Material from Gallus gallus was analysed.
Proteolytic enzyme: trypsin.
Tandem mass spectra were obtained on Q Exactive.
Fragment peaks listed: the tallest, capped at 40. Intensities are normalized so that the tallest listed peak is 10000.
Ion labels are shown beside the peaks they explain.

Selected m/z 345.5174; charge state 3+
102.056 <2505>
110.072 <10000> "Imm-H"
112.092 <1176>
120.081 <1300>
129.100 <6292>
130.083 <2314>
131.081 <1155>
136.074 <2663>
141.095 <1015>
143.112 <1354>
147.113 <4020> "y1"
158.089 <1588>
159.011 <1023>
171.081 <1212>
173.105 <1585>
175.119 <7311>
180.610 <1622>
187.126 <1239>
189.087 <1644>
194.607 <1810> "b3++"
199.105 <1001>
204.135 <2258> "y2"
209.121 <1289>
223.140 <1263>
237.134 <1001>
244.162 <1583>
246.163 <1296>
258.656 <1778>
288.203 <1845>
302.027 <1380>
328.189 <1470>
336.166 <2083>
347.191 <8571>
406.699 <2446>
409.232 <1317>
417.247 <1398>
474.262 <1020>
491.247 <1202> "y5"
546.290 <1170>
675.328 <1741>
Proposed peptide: HIHGVTADGK
Match confidence: good
Next best: none found
PTMs: none
Precursor mass error: -0.1 ppm
Matched intensity: 21%
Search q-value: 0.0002
Source protein: MYB binding protein 1a (MYBBP1A, A0A8V1AI99)
Protein positions: 542-551
Observed mass: 1033.530 Da
Stretches of unproven order: H1-H3, G4-V5, T6-D8